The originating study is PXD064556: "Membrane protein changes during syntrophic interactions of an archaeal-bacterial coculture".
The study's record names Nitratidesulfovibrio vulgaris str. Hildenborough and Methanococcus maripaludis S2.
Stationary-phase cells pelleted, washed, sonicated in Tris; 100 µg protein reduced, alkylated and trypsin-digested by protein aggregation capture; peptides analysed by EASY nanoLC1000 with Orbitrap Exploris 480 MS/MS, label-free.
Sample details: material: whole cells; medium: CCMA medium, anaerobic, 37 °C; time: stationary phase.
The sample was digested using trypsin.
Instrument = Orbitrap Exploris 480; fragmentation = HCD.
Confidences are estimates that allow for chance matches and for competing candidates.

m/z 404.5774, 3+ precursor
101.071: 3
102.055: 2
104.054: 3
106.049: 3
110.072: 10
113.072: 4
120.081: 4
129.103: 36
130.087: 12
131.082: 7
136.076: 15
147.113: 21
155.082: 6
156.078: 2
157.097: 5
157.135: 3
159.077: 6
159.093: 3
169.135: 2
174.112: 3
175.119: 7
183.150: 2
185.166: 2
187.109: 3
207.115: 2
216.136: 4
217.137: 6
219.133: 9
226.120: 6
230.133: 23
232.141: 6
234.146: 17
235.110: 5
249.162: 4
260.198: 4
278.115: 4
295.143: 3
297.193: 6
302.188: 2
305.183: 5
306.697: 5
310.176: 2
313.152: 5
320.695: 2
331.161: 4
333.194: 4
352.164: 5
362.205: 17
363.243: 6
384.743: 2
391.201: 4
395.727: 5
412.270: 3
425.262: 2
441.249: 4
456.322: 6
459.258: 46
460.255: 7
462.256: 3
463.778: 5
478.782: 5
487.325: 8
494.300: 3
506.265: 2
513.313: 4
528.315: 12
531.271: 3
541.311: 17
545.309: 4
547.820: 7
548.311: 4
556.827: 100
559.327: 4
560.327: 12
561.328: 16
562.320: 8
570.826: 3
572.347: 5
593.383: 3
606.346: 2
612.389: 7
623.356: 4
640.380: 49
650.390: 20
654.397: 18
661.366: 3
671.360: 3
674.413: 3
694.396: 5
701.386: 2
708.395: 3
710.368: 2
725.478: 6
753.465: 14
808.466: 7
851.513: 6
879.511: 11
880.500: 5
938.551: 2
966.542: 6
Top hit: VGVRVELPGASK
Confidence: 99%
Mods: none
Precursor error: +5.8 ppm
Matched intensity: 55%
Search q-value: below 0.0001
Protein match: Efflux transporter, RND family, MFP subunit (DVU_2439, Q729B3)
Position in protein: 396-407
Neutral mass: 1210.710 Da
Assignments: y11²⁺ (556.827), b6 (640.380), y5 (459.258), a2 (129.103), y5²⁺ (230.133), y1 (147.113), y2 (234.146), y4 (362.205), b7 (753.465), y1-NH3 (130.087), y10²⁺ (528.315), a6 (612.389), internal-AS-CO (131.082), y11-H2O²⁺ (547.820), internal-PGA (226.120), internal-AS (159.077), internal-PG (155.082), y3 (305.183), internal-PGAS (313.152), b2 (157.097), y6 (572.347), y9²⁺ (478.782), y5-H2O (441.249), y11-NH3²⁺ (548.311), y2-H2O (216.136), b6-NH3 (623.356), b4 (412.270), y7 (701.386), y9-H2O (938.551), imm E (102.055), b6²⁺ (320.695)